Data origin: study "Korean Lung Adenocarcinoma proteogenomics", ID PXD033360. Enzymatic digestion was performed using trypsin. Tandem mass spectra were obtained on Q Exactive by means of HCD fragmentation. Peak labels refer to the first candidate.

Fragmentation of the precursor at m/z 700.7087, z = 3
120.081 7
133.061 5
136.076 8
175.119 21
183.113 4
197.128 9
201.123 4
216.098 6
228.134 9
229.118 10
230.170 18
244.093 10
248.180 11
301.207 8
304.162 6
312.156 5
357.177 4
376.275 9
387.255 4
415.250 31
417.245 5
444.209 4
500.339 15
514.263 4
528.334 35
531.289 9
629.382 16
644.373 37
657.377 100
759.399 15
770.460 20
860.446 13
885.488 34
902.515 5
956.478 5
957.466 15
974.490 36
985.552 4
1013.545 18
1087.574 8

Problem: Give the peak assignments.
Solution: 175.119 (y1+); 201.123 (internal-ID-CO); 216.098 (internal-NT); 228.134 (internal-NL); 229.118 (internal-ID); 230.170 (intact tag); 244.093 (internal-DQ); 301.207 (b1+); 304.162 (y2+); 357.177 (internal-NLQ(deam)); 387.255 (a2+); 415.250 (b2+); 417.245 (y3+); 444.209 (internal-INTD); 500.339 (a3+); 514.263 (y4-NH3+); 528.334 (b3+); 531.289 (y4+); 629.382 (a4+); 644.373 (y5+); 657.377 (b4+); 759.399 (y6+); 770.460 (b5+); 860.446 (y7+); 885.488 (b6+); 956.478 (y8-H2O+); 957.466 (y8-NH3+); 974.490 (y8+); 985.552 (a7+); 1013.545 (b7+); 1087.574 (y9+)

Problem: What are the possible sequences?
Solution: (tmt)-ANLQ(deam)IDQINTDLNLER (0.99)

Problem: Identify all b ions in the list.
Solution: b1, b2, b3, b4, b5, b6 and b7.